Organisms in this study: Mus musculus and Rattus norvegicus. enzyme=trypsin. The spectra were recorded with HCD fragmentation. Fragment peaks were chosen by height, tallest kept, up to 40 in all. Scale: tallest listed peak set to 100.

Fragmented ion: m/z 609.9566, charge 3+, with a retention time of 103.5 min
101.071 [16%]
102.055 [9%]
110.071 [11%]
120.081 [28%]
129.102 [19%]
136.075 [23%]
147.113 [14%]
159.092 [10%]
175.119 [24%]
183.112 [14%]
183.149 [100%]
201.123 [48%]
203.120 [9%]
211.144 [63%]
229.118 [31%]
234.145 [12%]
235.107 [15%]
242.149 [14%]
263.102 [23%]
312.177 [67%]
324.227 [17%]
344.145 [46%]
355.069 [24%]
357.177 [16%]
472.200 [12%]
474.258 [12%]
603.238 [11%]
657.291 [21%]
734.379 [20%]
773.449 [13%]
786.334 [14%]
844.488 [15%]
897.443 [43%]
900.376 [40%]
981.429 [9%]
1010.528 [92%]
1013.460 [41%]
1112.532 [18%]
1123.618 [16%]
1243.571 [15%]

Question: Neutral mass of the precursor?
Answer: 1826.848 Da, the result of (m/z minus 1.00728) times 3.

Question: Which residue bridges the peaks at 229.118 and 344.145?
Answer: They sit 115.027 apart, and that matches aspartate (D) (residue mass 115.027).

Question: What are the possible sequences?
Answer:
  IDDLQMVLNQ(+0.98)TEDHR | probable, 90%
  IDDLQMVLN(+0.98)QTEDHR | outside chance, 10%
These differ only in where the modification sits.

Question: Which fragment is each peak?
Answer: 175.119 [y1 +R] | 312.177 [y2 +H] | 657.291 [y5 +TED] | 786.334 [y6 +Q(+0.98)] | 900.376 [y7 +N] | 1013.460 [y8 +L] | 1112.532 [y9 +V] | 1243.571 [y10 +M] | 229.118 [b2 +ID] | 344.145 [b3 +D] | 201.123 [a2] | 357.177 [int. DLQ] | 472.200 [int. DDLQ] | 101.071 [immonium Q] | 102.055 [immonium E] | 110.071 [immonium H]

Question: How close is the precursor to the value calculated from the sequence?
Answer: The theoretical m/z is 609.9562, which gives an error of +0.6 ppm.

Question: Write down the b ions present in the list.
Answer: b2 and b3.

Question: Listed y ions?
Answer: y1, y2, y5, y6, y7, y8, y9 and y10.

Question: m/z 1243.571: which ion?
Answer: Ion y10 is the peak at m/z 1243.571: the last 10 residues (MVLNQTEDHR), charge 1+.